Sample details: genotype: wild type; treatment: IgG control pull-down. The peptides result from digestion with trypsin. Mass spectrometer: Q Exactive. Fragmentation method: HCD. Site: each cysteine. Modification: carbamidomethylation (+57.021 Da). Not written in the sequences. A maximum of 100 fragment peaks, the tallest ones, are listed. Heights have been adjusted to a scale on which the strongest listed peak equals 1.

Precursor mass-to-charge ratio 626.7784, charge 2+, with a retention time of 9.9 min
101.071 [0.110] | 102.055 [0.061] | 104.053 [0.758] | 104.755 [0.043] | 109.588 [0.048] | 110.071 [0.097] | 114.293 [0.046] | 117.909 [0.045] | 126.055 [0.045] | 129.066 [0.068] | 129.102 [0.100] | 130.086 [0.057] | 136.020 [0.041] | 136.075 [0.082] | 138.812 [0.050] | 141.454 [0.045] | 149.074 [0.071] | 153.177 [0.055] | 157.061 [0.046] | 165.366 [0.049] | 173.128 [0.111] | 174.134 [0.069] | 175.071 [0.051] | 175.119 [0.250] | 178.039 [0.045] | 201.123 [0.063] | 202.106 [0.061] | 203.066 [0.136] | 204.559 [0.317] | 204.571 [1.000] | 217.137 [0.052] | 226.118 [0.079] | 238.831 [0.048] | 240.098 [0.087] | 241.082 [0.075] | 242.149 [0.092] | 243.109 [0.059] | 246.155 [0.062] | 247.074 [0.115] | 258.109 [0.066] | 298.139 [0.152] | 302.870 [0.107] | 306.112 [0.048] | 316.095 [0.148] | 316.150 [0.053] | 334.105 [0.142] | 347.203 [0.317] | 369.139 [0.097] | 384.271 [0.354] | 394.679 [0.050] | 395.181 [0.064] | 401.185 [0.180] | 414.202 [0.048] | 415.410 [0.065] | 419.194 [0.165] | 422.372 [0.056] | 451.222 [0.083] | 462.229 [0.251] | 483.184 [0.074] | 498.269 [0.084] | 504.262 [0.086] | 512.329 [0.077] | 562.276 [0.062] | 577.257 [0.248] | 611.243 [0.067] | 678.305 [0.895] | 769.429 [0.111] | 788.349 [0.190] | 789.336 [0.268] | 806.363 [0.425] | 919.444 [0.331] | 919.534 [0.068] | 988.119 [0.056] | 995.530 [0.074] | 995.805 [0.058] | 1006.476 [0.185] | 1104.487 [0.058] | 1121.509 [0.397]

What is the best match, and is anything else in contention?
MN(+0.98)SLQTDDTAR
Confidence: near certain, 99%

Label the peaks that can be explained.
  678.305 y_6
  104.053 imm. M
  806.363 y_7
  1121.509 y_10
  919.444 y_8
  347.203 y_3
  789.336 y_7-NH3
  462.229 y_4
  175.119 y_1
  577.257 y_5
  788.349 y_7-H2O
  1006.476 y_9
  298.139 int N(+0.98)SL-H2O
  316.095 b_3-H2O
  334.105 b_3
  203.066 int N(+0.98)S
  247.074 b_2
  173.128 int SL-CO
  101.071 imm. Q
  242.149 int LQ
  451.222 y_8-H2O²⁺
  201.123 int SL
  246.155 y_2
  1104.487 y_10-NH3
  316.150 int N(+0.98)SL
  175.071 int N(+0.98)S-CO
  394.679 y_7-H2O²⁺
  306.112 a_3

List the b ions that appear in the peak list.
b2 and b3.

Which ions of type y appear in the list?
y1, y2, y3, y4, y5, y6, y7, y8, y9 and y10.

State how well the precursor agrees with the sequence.
The computed m/z is 626.7773; the error is therefore +1.7 ppm.

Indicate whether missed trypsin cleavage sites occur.
No, none.